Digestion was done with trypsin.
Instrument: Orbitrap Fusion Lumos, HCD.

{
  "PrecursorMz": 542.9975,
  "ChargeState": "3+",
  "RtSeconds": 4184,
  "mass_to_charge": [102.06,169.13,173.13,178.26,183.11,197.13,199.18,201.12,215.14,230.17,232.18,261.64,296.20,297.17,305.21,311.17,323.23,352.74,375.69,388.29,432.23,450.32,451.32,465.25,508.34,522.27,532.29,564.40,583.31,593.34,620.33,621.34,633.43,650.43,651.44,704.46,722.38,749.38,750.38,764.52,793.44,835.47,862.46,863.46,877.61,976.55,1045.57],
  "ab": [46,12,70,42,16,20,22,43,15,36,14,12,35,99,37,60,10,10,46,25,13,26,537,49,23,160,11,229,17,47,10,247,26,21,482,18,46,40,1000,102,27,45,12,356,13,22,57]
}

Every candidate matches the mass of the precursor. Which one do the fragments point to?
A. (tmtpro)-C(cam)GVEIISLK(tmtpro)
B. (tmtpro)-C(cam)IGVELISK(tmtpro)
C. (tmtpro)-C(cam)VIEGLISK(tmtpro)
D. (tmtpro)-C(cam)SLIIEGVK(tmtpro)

A, namely (tmtpro)-C(cam)GVEIISLK(tmtpro). Matched b and y ion counts: 11 for A, 6 for B, 6 for C and 2 for D.

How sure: high, 99%
What each peak is:
102.06 → Imm-E
173.13 → int IS-28
183.11 → int IS-18
201.12 → int IS
305.21 → intact tag
451.32 → y1
465.25 → b1
522.27 → b2
564.40 → y2
593.34 → a3
621.34 → b3
633.43 → y3-18
651.44 → y3
722.38 → a4
750.38 → b4
764.52 → y4
835.47 → a5
863.46 → b5
877.61 → y5
976.55 → b6
1045.57 → b7-18